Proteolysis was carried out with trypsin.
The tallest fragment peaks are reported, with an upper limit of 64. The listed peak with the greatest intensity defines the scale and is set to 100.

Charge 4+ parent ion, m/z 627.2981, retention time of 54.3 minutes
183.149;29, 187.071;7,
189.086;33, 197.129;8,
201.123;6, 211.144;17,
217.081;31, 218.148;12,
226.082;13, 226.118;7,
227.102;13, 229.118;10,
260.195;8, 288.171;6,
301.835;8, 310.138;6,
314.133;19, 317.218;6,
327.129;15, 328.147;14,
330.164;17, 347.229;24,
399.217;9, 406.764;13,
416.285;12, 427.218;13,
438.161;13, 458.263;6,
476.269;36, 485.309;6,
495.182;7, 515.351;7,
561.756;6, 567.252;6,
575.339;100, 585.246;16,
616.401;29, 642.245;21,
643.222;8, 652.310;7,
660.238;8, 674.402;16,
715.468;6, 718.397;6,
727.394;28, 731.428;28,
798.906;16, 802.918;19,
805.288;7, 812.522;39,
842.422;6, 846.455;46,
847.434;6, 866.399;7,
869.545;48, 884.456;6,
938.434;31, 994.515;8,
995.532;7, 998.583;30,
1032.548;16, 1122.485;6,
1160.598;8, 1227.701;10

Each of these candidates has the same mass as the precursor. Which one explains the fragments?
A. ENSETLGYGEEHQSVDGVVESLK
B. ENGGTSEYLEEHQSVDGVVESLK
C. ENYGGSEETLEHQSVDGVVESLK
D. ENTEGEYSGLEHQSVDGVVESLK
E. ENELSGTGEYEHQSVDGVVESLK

ENTEGEYSGLEHQSVDGVVESLK, listed as D.

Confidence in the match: 0.99
Fragment matches:
y2 260.195
y3 347.229
y4 476.269
y5 575.339
y5(2+) 288.171
y6 674.402
y7 731.428
y8 846.455
y10 1032.548
y11 1160.598
y15(2+) 798.906
y16(2+) 842.422
b6 660.238
y4-H2O 458.263
b2-H2O 226.082
b3-H2O 327.129
b6-H2O 642.245
b6-NH3 643.222
b7-H2O 805.288
ESL internal 330.164
Probably mixed in: SEPIPETQEGPVTVVVAK (3+, m/z 627.33): b2 217.081, y2 218.148, b3 314.133, y3 317.218, y4 416.285, b4 427.218, y5 515.351, y6 616.401, y7 715.468, y8 812.522, y10 998.583